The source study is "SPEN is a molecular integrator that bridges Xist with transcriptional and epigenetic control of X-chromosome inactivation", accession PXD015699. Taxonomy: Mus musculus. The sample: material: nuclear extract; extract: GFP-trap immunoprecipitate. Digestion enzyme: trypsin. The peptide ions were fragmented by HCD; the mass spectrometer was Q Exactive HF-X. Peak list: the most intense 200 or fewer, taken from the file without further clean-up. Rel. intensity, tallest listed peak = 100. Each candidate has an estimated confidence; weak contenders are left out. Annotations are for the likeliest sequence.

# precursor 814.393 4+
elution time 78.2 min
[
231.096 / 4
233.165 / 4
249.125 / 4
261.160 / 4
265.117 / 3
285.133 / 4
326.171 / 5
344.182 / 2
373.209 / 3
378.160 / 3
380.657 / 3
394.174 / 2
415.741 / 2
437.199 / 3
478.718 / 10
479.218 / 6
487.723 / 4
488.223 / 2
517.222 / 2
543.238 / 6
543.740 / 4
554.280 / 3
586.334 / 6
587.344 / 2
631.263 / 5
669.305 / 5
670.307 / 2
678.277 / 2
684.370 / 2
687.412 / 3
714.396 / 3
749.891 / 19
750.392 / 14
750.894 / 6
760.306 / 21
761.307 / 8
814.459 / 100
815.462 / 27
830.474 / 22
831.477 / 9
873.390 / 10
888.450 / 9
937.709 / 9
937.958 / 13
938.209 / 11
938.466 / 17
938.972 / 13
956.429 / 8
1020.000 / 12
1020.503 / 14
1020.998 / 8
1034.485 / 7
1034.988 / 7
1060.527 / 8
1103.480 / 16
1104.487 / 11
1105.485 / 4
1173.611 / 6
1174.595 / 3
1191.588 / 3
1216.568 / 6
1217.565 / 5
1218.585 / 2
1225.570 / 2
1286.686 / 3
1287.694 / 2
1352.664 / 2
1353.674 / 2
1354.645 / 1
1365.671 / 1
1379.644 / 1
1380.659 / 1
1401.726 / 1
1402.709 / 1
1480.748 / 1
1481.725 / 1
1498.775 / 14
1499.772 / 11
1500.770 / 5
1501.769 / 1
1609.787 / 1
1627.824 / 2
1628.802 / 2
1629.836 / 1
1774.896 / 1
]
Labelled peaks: y7 = 830.474; b6 = 760.306; y13++ = 749.891; y16++ = 938.466; b9 = 1103.480; y13 = 1498.775; y17++ M+1 = 1020.503; y13++ M+1 = 750.392; y16++ M+1 = 938.972; y17++ = 1020.000; y13 M+1 = 1499.772; b9 M+1 = 1104.487; b8-H2O++ = 478.718; b7 = 873.390; y7 M+1 = 831.477; b8-H2O = 956.429; y17++ M+2 = 1020.998; y9 = 1060.527; b6 M+1 = 761.307; y10 = 1173.611; b10 = 1216.568; b9-H2O++ = 543.238; y13++ M+2 = 750.894; b8-H2O++ M+1 = 479.218; b10 M+1 = 1217.565; b5 = 631.263; internal PDL = 326.171; internal PDLLDD = 669.305; y13 M+2 = 1500.770; internal FT = 249.125; b9-H2O++ M+1 = 543.740; b8++ = 487.723; b9 M+2 = 1105.485; internal TE = 231.096; b2 = 285.133; y11 = 1286.686; internal YT = 265.117; y20++ = 1191.588; b7++ = 437.199; b6++ = 380.657; internal PDLLD = 554.280; b8++ M+1 = 488.223; b4 = 517.222; internal PNSEKK = 684.370; internal PDLLDD M+1 = 670.307; internal ELT = 344.182; y7++ = 415.741; y11 M+1 = 1287.694; y14 = 1627.824; y13-H2O = 1480.748; y12 = 1401.726; y13 M+3 = 1501.769; y15 = 1774.896
Rank 1: HFTMNELTELYTFEPDLLDDPNSEKKK (99%)
Formula: C145H220N34O49S | Monoisotopic mass: 3253.5489 Da | Intensity explained: 61% | Bond coverage: 17 of 26 | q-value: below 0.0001 | Species: Mus musculus | Neutral mass: 3253.543 Da